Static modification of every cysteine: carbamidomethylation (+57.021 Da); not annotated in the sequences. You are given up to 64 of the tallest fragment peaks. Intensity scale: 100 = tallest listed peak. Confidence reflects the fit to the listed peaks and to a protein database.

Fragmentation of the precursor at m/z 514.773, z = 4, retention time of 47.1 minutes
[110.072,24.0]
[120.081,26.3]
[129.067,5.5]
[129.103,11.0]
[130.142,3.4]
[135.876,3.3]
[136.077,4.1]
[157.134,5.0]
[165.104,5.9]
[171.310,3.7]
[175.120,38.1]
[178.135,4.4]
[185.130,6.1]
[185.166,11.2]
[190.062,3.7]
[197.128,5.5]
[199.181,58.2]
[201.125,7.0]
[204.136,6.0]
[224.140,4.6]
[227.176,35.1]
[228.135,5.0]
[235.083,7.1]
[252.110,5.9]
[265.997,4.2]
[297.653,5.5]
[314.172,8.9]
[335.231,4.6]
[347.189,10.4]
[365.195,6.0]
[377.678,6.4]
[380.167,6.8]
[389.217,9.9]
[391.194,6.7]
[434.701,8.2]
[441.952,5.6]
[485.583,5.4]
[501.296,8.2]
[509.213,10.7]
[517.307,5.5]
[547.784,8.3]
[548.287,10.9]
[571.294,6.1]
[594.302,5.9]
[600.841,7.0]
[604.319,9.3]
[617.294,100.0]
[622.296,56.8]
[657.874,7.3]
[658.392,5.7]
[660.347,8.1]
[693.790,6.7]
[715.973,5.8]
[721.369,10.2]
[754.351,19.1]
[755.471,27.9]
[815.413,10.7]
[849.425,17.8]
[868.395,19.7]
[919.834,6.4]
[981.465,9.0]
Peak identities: 175.120 = y1 +R; 391.194 = y3 +TD; 617.294 = y5 +PE; 754.351 = y6 +H; 377.678 = y6 2+; 868.395 = y7 +N; 434.701 = y7 2+; 547.784 = y9 2+ +LL; 604.319 = y10 2+ +I; 380.167 = b5; 509.213 = b6 +E; 622.296 = b7 +I; 721.369 = b8 +V; 849.425 = b9 +Q; 252.110 = y4-NH3 2+; 594.302 = a7; 199.181 = internal IL-CO; 227.176 = internal IL; 228.135 = internal VQ; 314.172 = internal AEI; 365.195 = internal LNH; 110.072 = imm H; 548.287 = y9 2+ isotope
Best hit: GGGHAEIVQILLNHPETDR - 99%
PTMs: none | Chemical formula: C88H142N28O29 | Calculated monoisotopic mass: 2055.0498 Da | Source protein: Krev interaction trapped protein 1 (KRIT1, O00522) | Residues: 364-382 | Species: Homo sapiens | Order taken from the database: G1-A5, P15-E16, T17-D18

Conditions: organism=Homo sapiens. Fragmentation was carried out by HCD.